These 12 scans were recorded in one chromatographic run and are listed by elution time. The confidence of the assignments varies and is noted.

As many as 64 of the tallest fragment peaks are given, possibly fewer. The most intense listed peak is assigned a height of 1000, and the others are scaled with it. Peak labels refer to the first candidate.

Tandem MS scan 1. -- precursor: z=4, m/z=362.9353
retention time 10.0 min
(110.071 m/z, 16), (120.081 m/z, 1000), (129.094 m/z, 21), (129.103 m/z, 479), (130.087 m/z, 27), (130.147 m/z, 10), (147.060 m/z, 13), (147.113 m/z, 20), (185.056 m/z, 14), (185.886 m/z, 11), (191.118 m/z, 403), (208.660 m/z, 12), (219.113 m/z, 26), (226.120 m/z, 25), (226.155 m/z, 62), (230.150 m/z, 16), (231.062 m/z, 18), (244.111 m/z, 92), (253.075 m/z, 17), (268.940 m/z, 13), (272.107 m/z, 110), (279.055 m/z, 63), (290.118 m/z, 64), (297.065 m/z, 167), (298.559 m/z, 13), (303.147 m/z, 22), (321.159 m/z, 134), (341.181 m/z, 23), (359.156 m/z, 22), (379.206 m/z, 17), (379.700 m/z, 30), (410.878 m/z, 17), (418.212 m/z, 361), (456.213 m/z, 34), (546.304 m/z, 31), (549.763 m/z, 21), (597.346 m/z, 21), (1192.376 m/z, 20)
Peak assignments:
| m/z | ion |
|---|---|
| 120.08 | F immonium |
| 129.10 | y1-18 |
| 130.09 | y1-17 |
| 147.11 | y1 |
| 191.12 | a2 |
| 219.11 | b2 |
| 226.16 | int PK |
| 230.15 | int TK |
| 231.06 | int DD |
| 244.11 | int PC(+71.04)-28 |
| 272.11 | int PC(+71.04) |
| 303.15 | y2-18 |
| 321.16 | y2 |
| 341.18 | int PKD |
| 359.16 | int KDD |
| 379.21 | y6-18^2 |
| 379.70 | y6-17^2 |
| 410.88 | y10^3 |
| 418.21 | y3 |
| 456.21 | int PKDD |
| 546.30 | y4 |
Proposed peptide: AFPKDDQTKPC(+71.04)K
Confidence: 40%
Lower-ranked matches: none of these 60%

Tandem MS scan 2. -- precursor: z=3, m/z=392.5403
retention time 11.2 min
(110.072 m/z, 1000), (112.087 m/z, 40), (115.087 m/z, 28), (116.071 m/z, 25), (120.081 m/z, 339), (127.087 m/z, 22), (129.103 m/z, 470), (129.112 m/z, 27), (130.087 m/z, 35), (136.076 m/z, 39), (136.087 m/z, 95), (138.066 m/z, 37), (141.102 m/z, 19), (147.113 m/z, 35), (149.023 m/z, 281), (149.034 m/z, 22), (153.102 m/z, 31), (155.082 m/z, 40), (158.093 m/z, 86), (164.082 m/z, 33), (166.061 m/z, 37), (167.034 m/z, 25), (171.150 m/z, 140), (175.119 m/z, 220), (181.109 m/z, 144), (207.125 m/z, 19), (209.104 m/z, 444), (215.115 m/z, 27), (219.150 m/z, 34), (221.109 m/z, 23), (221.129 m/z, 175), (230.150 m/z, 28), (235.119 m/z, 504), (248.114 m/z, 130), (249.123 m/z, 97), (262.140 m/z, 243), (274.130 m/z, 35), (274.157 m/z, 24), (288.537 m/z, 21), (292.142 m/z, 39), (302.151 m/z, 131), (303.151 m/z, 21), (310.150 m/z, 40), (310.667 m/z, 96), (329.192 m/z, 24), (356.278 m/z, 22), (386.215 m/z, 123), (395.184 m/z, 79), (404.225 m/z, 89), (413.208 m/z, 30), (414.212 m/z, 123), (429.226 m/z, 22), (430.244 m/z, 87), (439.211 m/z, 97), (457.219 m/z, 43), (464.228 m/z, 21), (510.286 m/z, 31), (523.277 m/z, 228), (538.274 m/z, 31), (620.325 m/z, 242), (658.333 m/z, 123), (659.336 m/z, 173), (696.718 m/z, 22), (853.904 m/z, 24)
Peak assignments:
| m/z | ion |
|---|---|
| 110.07 | H immonium |
| 112.09 | R-17 immonium |
| 120.08 | F immonium |
| 127.09 | int T(-18.01)A-28 |
| 129.11 | R immonium |
| 155.08 | int T(-18.01)A |
| 158.09 | y1-17 |
| 175.12 | y1 |
| 181.11 | a2 |
| 207.13 | int PH-28 |
| 209.10 | b2 |
| 215.12 | y2-17 |
| 221.13 | int TF-28 |
| 235.12 | int PH |
| 249.12 | int TF |
| 262.14 | y5^2 |
| 292.14 | b3-18 |
| 302.15 | y6-17^2 |
| 310.15 | b3 |
| 310.67 | y6^2 |
| 386.22 | y4 |
| 429.23 | a4 |
| 439.21 | b4-18 |
| 457.22 | b4 |
| 523.28 | y5 |
| 538.27 | b5-18 |
| 620.33 | y6 |
Proposed peptide: HATFVPHT(-18.01)AGR
Confidence: 85%
Lower-ranked matches: none of these 15%

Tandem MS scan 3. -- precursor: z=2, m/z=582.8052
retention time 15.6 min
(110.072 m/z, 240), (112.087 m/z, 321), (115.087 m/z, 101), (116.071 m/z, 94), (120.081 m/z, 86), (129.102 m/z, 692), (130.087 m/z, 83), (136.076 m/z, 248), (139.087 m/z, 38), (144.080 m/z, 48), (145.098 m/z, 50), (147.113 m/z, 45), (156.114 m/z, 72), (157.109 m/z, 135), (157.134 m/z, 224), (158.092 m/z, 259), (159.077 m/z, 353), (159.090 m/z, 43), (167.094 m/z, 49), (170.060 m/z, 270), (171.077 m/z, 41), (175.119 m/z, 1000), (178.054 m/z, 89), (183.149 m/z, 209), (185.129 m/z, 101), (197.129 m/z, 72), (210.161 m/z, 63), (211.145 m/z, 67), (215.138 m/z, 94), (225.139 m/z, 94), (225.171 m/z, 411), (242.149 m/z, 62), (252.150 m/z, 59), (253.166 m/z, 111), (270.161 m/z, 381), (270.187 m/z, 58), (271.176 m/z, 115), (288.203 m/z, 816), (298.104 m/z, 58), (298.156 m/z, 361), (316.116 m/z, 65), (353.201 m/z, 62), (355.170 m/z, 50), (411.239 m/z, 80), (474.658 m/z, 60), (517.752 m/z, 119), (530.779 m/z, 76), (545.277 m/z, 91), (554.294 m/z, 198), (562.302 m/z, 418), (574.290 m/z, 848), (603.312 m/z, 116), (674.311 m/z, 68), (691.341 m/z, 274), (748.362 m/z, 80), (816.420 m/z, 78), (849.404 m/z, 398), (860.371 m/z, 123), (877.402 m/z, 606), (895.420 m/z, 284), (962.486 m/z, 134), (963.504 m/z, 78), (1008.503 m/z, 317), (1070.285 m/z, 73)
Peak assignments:
| m/z | ion |
|---|---|
| 112.09 | R-17 immonium |
| 136.08 | Y immonium |
| 157.11 | y1-18 |
| 158.09 | y1-17 |
| 175.12 | y1 |
| 253.17 | b2-17 |
| 271.18 | y2-17 |
| 288.20 | y2 |
| 298.10 | int EE(+57.02)-18 |
| 316.12 | int EE(+57.02) |
| 545.28 | b4-17 |
| 562.30 | b4 |
| 574.29 | precursor-17^2 |
| 603.31 | y4 |
| 674.31 | b5-17 |
| 691.34 | b5 |
| 860.37 | b6-17 |
| 877.40 | b6 |
| 895.42 | y6 |
| 1008.50 | y7 |
Proposed peptide: RLYEEE(+57.02)IR
Confidence: 65%
Lower-ranked matches: RLYEE(+57.02)EIR 10%; none of these 25%
These differ only in where the modification sits.

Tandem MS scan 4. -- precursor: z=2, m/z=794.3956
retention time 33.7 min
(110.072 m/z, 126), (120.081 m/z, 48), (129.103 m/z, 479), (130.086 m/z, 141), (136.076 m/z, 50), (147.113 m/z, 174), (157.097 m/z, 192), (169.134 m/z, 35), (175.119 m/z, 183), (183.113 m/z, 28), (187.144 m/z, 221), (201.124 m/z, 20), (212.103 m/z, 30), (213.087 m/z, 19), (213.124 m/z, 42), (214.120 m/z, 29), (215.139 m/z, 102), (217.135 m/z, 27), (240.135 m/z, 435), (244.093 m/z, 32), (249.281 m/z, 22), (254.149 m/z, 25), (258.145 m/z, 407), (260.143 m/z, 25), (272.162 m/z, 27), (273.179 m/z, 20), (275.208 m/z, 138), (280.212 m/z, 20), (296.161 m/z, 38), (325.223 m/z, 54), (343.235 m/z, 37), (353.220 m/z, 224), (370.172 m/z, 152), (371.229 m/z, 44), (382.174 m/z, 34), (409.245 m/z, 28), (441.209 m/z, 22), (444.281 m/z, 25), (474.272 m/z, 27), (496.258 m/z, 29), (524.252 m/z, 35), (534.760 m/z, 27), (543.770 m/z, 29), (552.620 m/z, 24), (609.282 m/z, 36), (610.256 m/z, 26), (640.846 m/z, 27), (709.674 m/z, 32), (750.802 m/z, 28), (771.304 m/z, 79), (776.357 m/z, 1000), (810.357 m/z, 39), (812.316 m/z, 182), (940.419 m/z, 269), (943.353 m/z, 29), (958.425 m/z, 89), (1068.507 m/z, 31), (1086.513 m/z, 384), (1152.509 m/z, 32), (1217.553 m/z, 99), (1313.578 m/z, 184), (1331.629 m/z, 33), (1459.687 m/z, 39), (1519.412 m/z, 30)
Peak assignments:
| m/z | ion |
|---|---|
| 129.10 | a2 |
| 130.09 | y1-17 |
| 136.08 | Y immonium |
| 147.11 | y1 |
| 157.10 | b2 |
| 183.11 | int VT-18 |
| 187.14 | int TL-28 |
| 201.12 | int VT |
| 212.10 | int PN |
| 214.12 | int NV |
| 215.14 | int TL |
| 240.14 | b3-18 |
| 258.15 | b3 |
| 275.21 | y2 |
| 343.24 | a4 |
| 353.22 | b4-18 |
| 371.23 | b4 |
| 534.76 | y10-18^2 |
| 609.28 | y11^2 |
| 776.36 | y7 |
| 1068.51 | y10-18 |
| 1086.51 | y10 |
| 1217.55 | y11 |
| 1313.58 | b13 |
Proposed peptide: GVTLMPNVGYGSDKK plus a sodium ion in place of a proton (+21.982 Da), site not determined
Confidence: 90%
Lower-ranked matches: none

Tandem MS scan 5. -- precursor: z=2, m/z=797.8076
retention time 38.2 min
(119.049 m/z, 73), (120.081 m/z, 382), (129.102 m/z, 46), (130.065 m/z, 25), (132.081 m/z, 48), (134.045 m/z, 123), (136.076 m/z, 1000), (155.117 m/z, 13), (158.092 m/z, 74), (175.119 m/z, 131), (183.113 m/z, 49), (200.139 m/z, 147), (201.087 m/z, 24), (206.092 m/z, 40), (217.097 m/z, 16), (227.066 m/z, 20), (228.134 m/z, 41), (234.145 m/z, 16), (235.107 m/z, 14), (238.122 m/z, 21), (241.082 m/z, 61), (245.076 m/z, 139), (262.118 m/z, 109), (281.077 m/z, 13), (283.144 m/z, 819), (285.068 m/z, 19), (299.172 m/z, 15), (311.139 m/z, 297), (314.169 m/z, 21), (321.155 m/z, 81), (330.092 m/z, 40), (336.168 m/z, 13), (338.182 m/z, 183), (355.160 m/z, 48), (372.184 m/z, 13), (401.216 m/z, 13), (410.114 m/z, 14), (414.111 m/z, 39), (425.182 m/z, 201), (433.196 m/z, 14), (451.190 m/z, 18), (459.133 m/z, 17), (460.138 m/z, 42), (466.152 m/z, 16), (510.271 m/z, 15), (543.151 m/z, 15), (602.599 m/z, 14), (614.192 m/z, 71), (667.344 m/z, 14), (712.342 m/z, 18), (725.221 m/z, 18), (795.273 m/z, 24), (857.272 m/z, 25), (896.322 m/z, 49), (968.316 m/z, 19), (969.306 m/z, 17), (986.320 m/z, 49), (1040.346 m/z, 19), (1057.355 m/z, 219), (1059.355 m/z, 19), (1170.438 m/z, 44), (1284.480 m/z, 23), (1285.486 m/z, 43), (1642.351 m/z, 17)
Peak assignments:
| m/z | ion |
|---|---|
| 120.08 | F immonium |
| 134.05 | y1 |
| 136.08 | Y immonium |
| 200.14 | int NI-28 |
| 201.09 | int AE |
| 228.13 | int NI |
| 262.12 | int FN |
| 283.14 | a2 |
| 285.07 | y2 |
| 299.17 | int NIA |
| 311.14 | b2 |
| 314.17 | int IAE |
| 410.11 | int EEE(+21.98) |
| 414.11 | y3 |
| 425.18 | b3 |
| 543.15 | y4 |
| 614.19 | y5 |
| 725.22 | y6-18 |
| 857.27 | y7 |
| 968.32 | y8-18 |
| 986.32 | y8 |
| 1057.36 | y9 |
| 1170.44 | y10 |
| 1284.48 | y11 |
Proposed peptide: YFNIAENEAEEED, carrying a sodium ion in place of a proton (+21.982 Da) at an undetermined site
Confidence: 90%
Lower-ranked matches: none

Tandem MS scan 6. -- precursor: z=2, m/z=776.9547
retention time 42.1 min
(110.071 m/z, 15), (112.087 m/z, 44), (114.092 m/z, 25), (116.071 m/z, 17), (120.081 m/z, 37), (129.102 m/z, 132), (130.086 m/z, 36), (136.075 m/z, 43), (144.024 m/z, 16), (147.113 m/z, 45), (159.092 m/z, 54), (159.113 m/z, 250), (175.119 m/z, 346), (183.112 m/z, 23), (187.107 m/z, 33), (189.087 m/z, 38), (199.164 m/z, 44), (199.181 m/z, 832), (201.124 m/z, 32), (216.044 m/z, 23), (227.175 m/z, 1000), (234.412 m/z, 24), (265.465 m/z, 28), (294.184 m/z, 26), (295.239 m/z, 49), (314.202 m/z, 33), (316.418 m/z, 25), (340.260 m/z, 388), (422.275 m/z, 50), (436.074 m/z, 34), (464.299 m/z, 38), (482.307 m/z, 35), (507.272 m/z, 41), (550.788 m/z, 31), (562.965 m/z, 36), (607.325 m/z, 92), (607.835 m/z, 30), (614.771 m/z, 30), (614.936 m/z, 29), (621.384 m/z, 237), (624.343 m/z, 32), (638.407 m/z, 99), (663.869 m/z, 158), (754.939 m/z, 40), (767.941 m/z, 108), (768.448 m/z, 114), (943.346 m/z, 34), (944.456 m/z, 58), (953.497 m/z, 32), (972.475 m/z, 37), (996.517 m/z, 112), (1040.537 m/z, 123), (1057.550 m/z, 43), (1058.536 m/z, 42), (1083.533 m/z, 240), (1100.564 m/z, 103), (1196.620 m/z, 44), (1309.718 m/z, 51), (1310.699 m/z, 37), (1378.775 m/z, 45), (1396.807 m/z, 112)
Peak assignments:
| m/z | ion |
|---|---|
| 112.09 | R-17 immonium |
| 175.12 | y1 |
| 183.11 | int IS-18 |
| 189.09 | int ST |
| 199.18 | a2 |
| 201.12 | int IS |
| 227.18 | b2 |
| 340.26 | b3 |
| 464.30 | int PPLR |
| 507.27 | y8^2 |
| 550.79 | y9^2 |
| 607.33 | y10^2 |
| 621.38 | y5-17 |
| 638.41 | y5 |
| 663.87 | y11^2 |
| 767.94 | precursor-18^2 |
| 768.45 | precursor-17^2 |
| 996.52 | y8-17 |
| 1083.53 | y9-17 |
| 1100.56 | y9 |
| 1196.62 | y10-17 |
| 1309.72 | y11-17 |
| 1378.78 | b12 |
Proposed peptide: LILISTNC(+57.02)PPLRR
Confidence: 80%
Lower-ranked matches: none of these 20%

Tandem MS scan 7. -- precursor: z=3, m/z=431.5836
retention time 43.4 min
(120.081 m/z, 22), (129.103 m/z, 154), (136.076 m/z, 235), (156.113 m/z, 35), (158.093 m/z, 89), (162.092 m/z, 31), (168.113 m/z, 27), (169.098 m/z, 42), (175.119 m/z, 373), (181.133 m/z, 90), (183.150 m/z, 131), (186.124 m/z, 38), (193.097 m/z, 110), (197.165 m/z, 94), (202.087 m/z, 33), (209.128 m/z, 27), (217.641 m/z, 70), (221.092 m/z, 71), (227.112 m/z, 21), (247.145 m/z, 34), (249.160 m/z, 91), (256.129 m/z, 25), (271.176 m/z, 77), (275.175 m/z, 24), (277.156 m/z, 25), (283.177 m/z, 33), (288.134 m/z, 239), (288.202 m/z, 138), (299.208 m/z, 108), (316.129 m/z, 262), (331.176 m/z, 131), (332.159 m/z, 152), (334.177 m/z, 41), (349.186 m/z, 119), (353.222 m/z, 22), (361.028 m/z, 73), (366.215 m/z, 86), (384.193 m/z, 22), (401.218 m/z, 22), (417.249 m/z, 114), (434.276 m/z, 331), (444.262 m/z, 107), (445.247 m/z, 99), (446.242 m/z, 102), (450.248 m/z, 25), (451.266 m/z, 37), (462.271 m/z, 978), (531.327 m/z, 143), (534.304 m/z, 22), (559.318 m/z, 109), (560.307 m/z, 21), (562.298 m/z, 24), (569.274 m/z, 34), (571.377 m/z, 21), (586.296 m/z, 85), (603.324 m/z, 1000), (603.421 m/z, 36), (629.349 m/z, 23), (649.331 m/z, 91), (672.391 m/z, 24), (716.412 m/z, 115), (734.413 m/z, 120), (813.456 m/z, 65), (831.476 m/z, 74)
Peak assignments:
| m/z | ion |
|---|---|
| 136.08 | Y immonium |
| 158.09 | y1-17 |
| 168.11 | b2-18 |
| 169.10 | b2-17 |
| 175.12 | y1 |
| 186.12 | b2 |
| 193.10 | int GY-28 |
| 221.09 | int GY |
| 249.16 | int YI-28 |
| 271.18 | y2-17 |
| 277.16 | int YI |
| 288.20 | y2 |
| 331.18 | b3-18 |
| 332.16 | b3-17 |
| 334.18 | int GYI |
| 349.19 | b3 |
| 434.28 | a4 |
| 444.26 | b4-18 |
| 445.25 | b4-17 |
| 451.27 | y3 |
| 462.27 | b4 |
| 531.33 | a5 |
| 534.30 | y4 |
| 559.32 | b5 |
| 603.32 | y5-18 |
| 716.41 | y6-18 |
| 734.41 | y6 |
| 813.46 | y7-18 |
| 831.48 | y7 |
Proposed peptide: KGYIPLST(-18.01)YLR
Confidence: 70%
Lower-ranked matches: KGYIPLS(-18.01)TYLR 20%
These differ only in where the modification sits.

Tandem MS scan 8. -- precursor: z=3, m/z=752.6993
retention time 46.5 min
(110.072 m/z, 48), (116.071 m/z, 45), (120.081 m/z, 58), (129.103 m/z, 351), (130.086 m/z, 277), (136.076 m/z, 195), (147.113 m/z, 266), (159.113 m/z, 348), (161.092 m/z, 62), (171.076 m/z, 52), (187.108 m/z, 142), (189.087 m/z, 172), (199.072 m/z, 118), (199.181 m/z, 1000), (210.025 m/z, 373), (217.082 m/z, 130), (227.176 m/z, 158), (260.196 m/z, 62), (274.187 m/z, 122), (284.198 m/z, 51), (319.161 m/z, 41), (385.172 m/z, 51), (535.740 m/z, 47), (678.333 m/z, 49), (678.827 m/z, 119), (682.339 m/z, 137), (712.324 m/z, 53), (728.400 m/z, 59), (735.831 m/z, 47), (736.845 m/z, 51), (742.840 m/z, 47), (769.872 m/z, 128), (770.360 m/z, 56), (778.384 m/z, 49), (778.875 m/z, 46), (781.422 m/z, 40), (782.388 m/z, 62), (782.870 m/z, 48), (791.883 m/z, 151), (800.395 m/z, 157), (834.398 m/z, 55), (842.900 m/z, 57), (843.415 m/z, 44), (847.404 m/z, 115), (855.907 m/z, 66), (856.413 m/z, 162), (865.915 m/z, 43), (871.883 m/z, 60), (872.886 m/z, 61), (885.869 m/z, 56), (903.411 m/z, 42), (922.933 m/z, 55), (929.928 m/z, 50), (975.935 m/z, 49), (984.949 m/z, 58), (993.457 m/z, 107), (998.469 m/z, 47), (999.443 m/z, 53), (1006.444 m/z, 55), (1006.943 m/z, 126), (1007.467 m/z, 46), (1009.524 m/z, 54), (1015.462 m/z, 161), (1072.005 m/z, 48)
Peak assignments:
| m/z | ion |
|---|---|
| 110.07 | H immonium |
| 120.08 | F immonium |
| 129.10 | y1-18 |
| 130.09 | y1-17 |
| 136.08 | Y immonium |
| 147.11 | y1 |
| 199.18 | a2 |
| 227.18 | b2 |
| 260.20 | y2 |
| 284.20 | b3 |
| 728.40 | y6 |
| 791.88 | y13-17^2 |
| 800.40 | y13^2 |
| 855.91 | y14-18^2 |
| 856.41 | y14-17^2 |
| 1006.94 | y17-17^2 |
| 1015.46 | y17^2 |
| 1072.01 | y18^2 |
Proposed peptide: LLGEDEPEKLQTHFSAYIK with a calcium ion in place of two protons (+37.947 Da) (unlocalised)
Confidence: 40%
Lower-ranked matches: none of these 60%

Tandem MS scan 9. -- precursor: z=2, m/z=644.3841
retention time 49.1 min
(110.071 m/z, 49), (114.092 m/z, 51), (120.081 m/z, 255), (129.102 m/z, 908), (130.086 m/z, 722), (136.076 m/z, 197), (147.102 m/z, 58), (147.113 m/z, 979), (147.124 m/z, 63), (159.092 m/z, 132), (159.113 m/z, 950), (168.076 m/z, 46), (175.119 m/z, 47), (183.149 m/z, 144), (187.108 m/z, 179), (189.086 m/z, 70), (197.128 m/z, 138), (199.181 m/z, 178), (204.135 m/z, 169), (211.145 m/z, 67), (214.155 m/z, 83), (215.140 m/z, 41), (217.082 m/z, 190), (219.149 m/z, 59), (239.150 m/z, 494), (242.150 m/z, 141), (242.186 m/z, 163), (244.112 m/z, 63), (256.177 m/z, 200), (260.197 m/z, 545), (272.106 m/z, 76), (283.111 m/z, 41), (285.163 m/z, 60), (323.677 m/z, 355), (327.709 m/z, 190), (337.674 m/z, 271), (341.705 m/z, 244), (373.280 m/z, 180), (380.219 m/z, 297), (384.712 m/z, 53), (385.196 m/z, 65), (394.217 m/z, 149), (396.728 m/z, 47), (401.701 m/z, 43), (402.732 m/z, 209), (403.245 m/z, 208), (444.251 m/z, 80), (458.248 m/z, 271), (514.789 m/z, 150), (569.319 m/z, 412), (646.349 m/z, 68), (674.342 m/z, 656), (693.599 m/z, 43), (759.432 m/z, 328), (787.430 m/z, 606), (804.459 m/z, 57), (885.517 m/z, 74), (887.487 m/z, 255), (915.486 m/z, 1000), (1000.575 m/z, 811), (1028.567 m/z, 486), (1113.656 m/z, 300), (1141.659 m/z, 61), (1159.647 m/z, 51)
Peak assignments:
| m/z | ion |
|---|---|
| 120.08 | F immonium |
| 129.10 | y1-18 |
| 130.09 | y1-17 |
| 147.11 | y1 |
| 214.16 | int IQ-28 |
| 239.15 | b2-17 |
| 242.15 | int IQ |
| 242.19 | y2-18 |
| 244.11 | int PC(+71.04)-28 |
| 256.18 | b2 |
| 260.20 | y2 |
| 272.11 | int PC(+71.04) |
| 337.67 | b5^2 |
| 373.28 | y3 |
| 394.22 | b6^2 |
| 403.25 | b3 |
| 458.25 | b7^2 |
| 514.79 | b8^2 |
| 646.35 | a5 |
| 674.34 | b5 |
| 759.43 | a6 |
| 787.43 | b6 |
| 885.52 | y7 |
| 887.49 | a7 |
| 915.49 | b7 |
| 1000.58 | a8 |
| 1028.57 | b8 |
| 1113.66 | a9 |
| 1141.66 | b9 |
Proposed peptide: VRFPC(+71.04)IQIIK
Confidence: 75%
Lower-ranked matches: none of these 25%

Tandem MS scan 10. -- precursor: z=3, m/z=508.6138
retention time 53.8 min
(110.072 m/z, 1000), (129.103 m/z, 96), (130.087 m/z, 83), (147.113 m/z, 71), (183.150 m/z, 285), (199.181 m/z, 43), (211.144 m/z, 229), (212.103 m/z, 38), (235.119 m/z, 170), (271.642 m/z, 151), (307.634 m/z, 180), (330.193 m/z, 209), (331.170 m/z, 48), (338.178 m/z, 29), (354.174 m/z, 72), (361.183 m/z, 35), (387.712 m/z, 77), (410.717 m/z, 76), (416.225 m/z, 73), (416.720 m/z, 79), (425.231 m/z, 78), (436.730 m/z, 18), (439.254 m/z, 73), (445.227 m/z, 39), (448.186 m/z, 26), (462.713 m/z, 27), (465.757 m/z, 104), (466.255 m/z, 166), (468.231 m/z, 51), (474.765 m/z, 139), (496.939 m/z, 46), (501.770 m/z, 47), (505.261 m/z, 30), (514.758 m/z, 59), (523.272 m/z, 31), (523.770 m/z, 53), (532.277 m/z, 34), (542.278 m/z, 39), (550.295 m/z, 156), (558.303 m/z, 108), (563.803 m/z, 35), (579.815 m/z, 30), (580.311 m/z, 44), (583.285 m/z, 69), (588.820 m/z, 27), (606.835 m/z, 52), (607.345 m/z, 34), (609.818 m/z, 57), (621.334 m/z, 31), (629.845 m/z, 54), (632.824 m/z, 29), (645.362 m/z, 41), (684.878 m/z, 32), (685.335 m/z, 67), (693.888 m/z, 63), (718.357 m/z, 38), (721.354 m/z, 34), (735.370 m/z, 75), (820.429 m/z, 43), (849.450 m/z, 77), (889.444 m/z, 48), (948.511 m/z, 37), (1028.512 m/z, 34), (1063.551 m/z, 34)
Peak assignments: none
Proposed peptide: none found

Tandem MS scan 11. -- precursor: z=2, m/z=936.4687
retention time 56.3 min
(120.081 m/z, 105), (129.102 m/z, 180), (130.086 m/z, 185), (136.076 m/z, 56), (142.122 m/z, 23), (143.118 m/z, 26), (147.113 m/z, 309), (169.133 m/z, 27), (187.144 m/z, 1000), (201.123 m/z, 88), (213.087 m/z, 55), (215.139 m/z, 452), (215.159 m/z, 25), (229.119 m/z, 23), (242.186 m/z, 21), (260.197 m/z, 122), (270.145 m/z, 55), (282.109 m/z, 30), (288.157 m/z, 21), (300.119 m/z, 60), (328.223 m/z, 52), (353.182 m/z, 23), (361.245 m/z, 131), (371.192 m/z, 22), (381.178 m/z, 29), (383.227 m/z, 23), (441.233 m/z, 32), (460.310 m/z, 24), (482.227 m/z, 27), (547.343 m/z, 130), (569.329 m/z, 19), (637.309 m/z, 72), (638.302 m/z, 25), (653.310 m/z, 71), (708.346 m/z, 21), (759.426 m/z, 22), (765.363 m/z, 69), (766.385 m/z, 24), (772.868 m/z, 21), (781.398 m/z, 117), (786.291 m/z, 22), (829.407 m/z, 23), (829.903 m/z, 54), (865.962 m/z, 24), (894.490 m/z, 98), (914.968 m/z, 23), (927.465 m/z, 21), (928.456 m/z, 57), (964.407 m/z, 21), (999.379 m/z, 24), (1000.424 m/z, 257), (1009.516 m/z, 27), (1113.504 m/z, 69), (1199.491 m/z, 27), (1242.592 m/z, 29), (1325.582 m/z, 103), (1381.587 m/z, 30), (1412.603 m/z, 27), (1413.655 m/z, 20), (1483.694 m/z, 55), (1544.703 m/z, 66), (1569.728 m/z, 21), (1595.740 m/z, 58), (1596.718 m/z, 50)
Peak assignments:
| m/z | ion |
|---|---|
| 129.10 | y1-18 |
| 130.09 | y1-17 |
| 147.11 | y1 |
| 187.14 | a2 |
| 201.12 | int LS |
| 213.09 | int PD |
| 215.14 | b2 |
| 242.19 | y2-18 |
| 260.20 | y2 |
| 270.15 | int LSS-18 |
| 282.11 | int PDS-18 |
| 288.16 | int LSS |
| 300.12 | int PDS |
| 328.22 | b3 |
| 361.25 | y3 |
| 460.31 | y4 |
| 547.34 | y5 |
| 759.43 | y7 |
| 772.87 | y14^2 |
| 829.41 | y15^2 |
| 927.47 | precursor-18^2 |
| 1000.42 | b9 |
| 1009.52 | y9 |
| 1113.50 | b10 |
| 1325.58 | b12 |
| 1412.60 | b13 |
| 1544.70 | y14 |
Proposed peptide: TILSSETMDIPDSVTIK and a sodium ion in place of a proton (+21.982 Da), position not fixed by the fragments
Confidence: 90%
Lower-ranked matches: none

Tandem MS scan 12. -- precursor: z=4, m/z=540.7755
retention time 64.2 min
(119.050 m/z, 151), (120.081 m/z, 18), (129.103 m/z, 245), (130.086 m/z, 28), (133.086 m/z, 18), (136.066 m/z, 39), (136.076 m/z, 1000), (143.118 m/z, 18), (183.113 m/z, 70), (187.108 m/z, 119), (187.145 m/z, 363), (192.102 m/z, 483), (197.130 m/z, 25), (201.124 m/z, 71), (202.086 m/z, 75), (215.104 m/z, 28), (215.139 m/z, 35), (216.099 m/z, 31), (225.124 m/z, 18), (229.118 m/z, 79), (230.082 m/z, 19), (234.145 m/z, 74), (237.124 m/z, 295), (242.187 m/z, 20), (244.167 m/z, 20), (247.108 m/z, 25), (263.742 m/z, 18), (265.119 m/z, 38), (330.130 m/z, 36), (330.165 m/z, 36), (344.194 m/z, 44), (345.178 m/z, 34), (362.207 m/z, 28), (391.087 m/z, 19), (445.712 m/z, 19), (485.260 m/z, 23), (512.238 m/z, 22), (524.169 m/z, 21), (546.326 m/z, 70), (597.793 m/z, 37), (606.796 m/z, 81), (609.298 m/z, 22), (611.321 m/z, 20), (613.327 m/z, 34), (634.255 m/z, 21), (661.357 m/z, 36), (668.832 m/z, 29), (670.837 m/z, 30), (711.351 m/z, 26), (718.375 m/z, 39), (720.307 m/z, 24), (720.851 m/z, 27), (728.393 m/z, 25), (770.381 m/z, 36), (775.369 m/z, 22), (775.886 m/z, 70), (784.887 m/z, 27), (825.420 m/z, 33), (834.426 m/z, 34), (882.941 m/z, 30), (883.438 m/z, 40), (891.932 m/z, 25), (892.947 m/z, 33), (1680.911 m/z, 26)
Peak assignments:
| m/z | ion |
|---|---|
| 129.10 | y1-18 |
| 130.09 | y1-17 |
| 136.08 | Y immonium |
| 187.11 | int DV-28 |
| 187.15 | int TL-28 |
| 197.13 | int TL-18 |
| 201.12 | int LD-28 |
| 215.10 | int DV |
| 215.14 | int TL |
| 216.10 | int QS |
| 229.12 | int LD |
| 234.15 | y2 |
| 237.12 | a2 |
| 242.19 | int LK |
| 247.11 | b2-18 |
| 265.12 | b2 |
| 330.13 | int DVD |
| 330.17 | int TLD |
| 344.19 | y3-18 |
| 345.18 | y3-17 |
| 362.21 | y3 |
| 485.26 | y13^3 |
| 546.33 | y5 |
| 597.79 | y11-18^2 |
| 606.80 | y11^2 |
| 661.36 | y6 |
| 670.84 | y12^2 |
| 718.38 | y13-18^2 |
| 775.89 | y14-18^2 |
| 784.89 | y14^2 |
| 825.42 | y15-18^2 |
| 834.43 | y15^2 |
| 882.94 | y16-18^2 |
| 883.44 | y16-17^2 |
| 891.93 | y16^2 |
Proposed peptide: YTLDVDLKEVATLDALQSK and a potassium ion in place of a proton (+37.956 Da), position not fixed by the fragments
Confidence: 90%
Lower-ranked matches: none

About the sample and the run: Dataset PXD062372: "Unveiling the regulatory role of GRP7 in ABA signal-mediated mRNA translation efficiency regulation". In terms of species, the sample is from Arabidopsis thaliana. Recorded for this sample: material: seedlings, 3 days old; strain: Col-0; genotype: pACTIN2::FLAG-eL18y transgenic; extract: anti-FLAG immunoprecipitate; method: in-gel digest, nanoLC-MS/MS Q Exactive. Proteins were subjected to digestion with trypsin. Peptide fragmentation: HCD.